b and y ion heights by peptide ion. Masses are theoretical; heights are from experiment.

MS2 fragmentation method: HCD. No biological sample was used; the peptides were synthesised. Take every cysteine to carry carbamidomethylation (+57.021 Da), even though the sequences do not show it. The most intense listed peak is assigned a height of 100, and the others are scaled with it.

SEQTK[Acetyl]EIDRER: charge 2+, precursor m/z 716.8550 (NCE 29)
175.1190 51 y1
217.0819 16 b2
304.1616 13 y2
344.6905 2 y5(2+)
345.1405 12 b3
446.1881 8 b4
460.2627 100 y3
494.2645 9 y7(2+)
544.7884 10 y8(2+)
575.2896 3 y4
608.8177 81 y9(2+)
616.2937 10 b5
673.3389 7 y10(2+)
688.3737 12 y5
745.3363 16 b6
817.4163 7 y6
858.4203 9 b7
973.4473 19 b8
987.5218 3 y7
1088.5695 2 y8
1129.5483 7 b9
1258.5909 37 b10

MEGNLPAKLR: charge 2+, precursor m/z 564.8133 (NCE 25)
175.1190 8 y1
261.0904 25 b2
288.2030 5 y2
292.6976 2 y5(2+)
318.1118 5 b3
406.2610 3 y7(2+)
416.2980 2 y3
432.1548 13 b4
434.7718 50 y8(2+)
487.3351 4 y4
499.2931 24 y9(2+)
545.2388 16 b5
584.3879 100 y5
697.4719 14 y6
811.5148 6 y7
868.5363 40 y8
954.5077 3 b9
997.5789 9 y9

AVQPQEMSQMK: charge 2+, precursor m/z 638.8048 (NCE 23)
147.1128 3 y1
171.1128 17 b2
278.1533 1 y2
299.1714 41 b3
489.7228 23 y8(2+)
493.2439 6 y4
553.7521 28 y9(2+)
624.2844 5 y5
753.3270 4 y6
978.4383 100 y8
1106.4969 6 y9

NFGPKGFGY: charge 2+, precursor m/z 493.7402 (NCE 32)
182.0812 58 y1
239.1026 33 y2
262.1186 30 b2
319.1401 9 b3
334.6738 7 y6(2+)
386.1711 3 y3
436.7187 1 y8(2+)
443.1925 1 y4
544.2878 21 b5
571.2875 13 y5
601.3093 3 b6
668.3402 41 y6
725.3617 100 y7
748.3777 7 b7
805.3992 7 b8
872.4301 6 y8

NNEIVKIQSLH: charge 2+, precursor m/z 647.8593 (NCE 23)
156.0768 100 y1
229.0931 16 b2
269.1608 6 y2
356.1928 14 y3
358.1357 39 b3
471.2198 23 b4
484.2514 10 y4
570.2882 12 b5
590.8379 16 y10(2+)
597.3355 23 y5
725.4304 26 y6
811.4672 8 b7
824.4988 44 y7
937.5829 29 y8
939.5258 6 b8
1066.6255 12 y9
1139.6418 28 b10

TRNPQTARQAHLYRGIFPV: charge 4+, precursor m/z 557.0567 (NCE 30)
118.0863 5 y1
215.1390 57 y2
362.2074 2 y3
372.1990 2 b3
421.2218 2 b11(3+)
463.2518 2 b8(2+)
562.7996 5 b10(2+)
565.3046 2 b14(3+)
584.3118 6 b15(3+)
622.0065 39 b16(3+)
631.3290 9 b11(2+)
656.6902 12 y17(3+)
671.0293 100 b17(3+)
687.8711 1 b12(2+)
851.4774 3 y7
964.5615 2 y8

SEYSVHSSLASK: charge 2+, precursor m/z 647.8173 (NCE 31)
147.1128 42 y1
217.0819 67 b2
234.1448 39 y2
305.1819 14 y3
365.1981 16 y7(2+)
380.1452 14 b3
458.2484 18 y9(2+)
467.1772 17 b4
505.2980 13 y5
539.7800 78 y10(2+)
592.3301 46 y6
604.3013 14 y11(2+)
703.3046 14 b6
729.3890 100 y7
790.3366 13 b7
828.4574 35 y8
915.4894 65 y9
990.4527 13 b9
1061.4899 19 b10
1078.5527 36 y10

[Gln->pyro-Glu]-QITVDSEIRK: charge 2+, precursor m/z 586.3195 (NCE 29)
147.1128 7 y1
225.1234 4 b2
303.2139 13 y2
316.6899 7 y5(2+)
326.1711 61 b3
374.2034 14 y6(2+)
416.2980 20 y3
423.7376 36 y7(2+)
425.2395 16 b4
474.2614 64 y8(2+)
530.8035 1 y9(2+)
540.2664 9 b5
545.3406 12 y4
627.2985 3 b6
632.3726 58 y5
747.3995 100 y6
846.4680 15 y7
947.5156 5 y8
1025.5262 4 b9

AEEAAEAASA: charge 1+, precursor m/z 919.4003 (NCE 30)
177.0870 8 y2
201.0870 93 b2
330.1296 80 b3
401.1667 100 b4
448.2038 8 y5
472.2038 90 b5
519.2409 6 y6
601.2464 61 b6
672.2835 65 b7
743.3206 16 b8
830.3527 5 b9

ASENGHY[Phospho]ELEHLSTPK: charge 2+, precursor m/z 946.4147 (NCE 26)
244.1656 78 y2
345.2133 39 y3
432.2453 17 y4
545.3293 20 y5
596.2423 15 b6
682.3882 18 y6
717.3267 17 y11(2+)
730.7957 19 b12(2+)
745.8374 34 y12(2+)
802.8589 100 y13(2+)
824.8356 20 b14(2+)
1053.5575 15 y9
1210.4413 35 b10
1296.5872 34 y10
1347.5001 18 b11
1433.6461 17 y11
1460.5842 20 b12

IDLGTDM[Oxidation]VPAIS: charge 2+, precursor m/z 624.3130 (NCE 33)
106.0499 30 y1
219.1339 51 y2
229.1183 31 b2
290.1711 5 y3
342.2024 6 b3
387.2238 63 y4
399.2238 3 b4
500.2715 5 b5
615.2985 22 b6
762.3339 48 b7
861.4022 100 b8
1029.4921 35 b10

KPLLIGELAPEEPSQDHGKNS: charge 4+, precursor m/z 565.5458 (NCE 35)
106.0499 11 y1
220.0928 9 y2
226.1550 6 b2
271.6377 3 y5(2+)
329.1512 3 y6(2+)
339.2391 10 b3
348.1878 3 y3
376.2393 5 b7(2+)
405.2092 13 y4
436.6965 5 y8(2+)
442.1970 81 y12(3+)
452.3231 16 b4
485.2229 40 y9(2+)
542.2681 21 y5
549.7441 12 y10(2+)
565.4072 23 b5
614.2654 12 y11(2+)
622.4286 15 b6
657.2951 5 y6
662.7918 84 y12(2+)
698.3104 9 y13(2+)
751.4713 100 b7
785.3536 3 y7
864.5553 55 b8
872.3857 5 y8
935.5924 22 b9
969.4385 51 y9
1098.4811 10 y10
1227.5237 7 y11